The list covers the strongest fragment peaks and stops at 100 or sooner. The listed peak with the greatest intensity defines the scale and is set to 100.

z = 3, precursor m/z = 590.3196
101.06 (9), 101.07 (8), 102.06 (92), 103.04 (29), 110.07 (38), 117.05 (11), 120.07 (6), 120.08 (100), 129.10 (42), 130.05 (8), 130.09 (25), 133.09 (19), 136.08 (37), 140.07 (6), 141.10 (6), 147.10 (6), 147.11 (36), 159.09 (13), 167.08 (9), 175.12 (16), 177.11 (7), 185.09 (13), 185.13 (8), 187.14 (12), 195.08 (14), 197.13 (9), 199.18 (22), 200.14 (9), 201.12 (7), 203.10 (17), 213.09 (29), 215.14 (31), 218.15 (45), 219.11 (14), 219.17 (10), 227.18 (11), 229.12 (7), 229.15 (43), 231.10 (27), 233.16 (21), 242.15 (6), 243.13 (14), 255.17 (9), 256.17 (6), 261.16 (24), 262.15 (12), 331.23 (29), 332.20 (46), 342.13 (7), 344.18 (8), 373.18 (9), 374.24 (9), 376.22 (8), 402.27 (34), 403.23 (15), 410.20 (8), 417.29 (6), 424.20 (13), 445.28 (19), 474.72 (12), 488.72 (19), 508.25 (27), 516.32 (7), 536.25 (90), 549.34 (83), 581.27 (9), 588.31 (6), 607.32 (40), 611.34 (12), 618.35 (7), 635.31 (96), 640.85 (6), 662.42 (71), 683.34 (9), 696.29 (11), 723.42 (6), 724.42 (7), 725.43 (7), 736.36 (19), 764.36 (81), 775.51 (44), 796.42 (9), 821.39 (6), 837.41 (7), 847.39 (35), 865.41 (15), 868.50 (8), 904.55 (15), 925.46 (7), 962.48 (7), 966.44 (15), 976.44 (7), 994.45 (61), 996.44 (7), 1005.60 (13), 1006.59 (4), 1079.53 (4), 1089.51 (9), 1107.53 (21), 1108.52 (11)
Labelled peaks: imm. E (102.06), imm. F (120.08), y1-H2O (129.10), y1-NH3 (130.09), imm. Y (136.08), y1 (147.11), int AL (185.13), int LI-CO (199.18), y2-H2O (200.14), y2-NH3 (201.12), int ET-CO (203.10), int ET-H2O (213.09), int EL-CO (215.14), y2 (218.15), int FA (219.11), int LI (227.18), int VE (229.12), int ET (231.10), int IF-CO (233.16), int EL (243.13), int ALA (256.17), int IF (261.16), y3 (331.23), int IFA (332.20), int TEL (344.18), b3 (373.18), int LIF (374.24), y4 (402.27), b7-H2O(2+) (424.20), int LIFA (445.28), b8-H2O(2+) (488.72), a4 (508.25), b4 (536.25), y5 (549.34), a5 (607.32), b5 (635.31), y6 (662.42), a6 (736.36), b6 (764.36), y7 (775.51), a7 (837.41), b7-H2O (847.39), b7 (865.41), y8 (904.55), b8-H2O (976.44), b8 (994.45), y9 (1005.60), a9 (1079.53), b9-H2O (1089.51), b9 (1107.53)
Candidate sequences:
1. RESYVETELIFALAK: confident
Modifications: none
Molecular formula: C81H129N19O25
Theoretical neutral mass: 1767.9407 Da
Precursor mass error: -2.1 ppm
Source protein: Clathrin heavy chain 1 (CLTC, Q00610)
Residues whose order the peaks leave open: R1-S3

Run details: organism=Homo sapiens. Conditions of this sample: run type: fraction series; strain: MHCC97H; material: cells; health: hepatocellular carcinoma; method: Q Exactive, data-dependent LC-MS/MS. The data were collected using HCD fragmentation.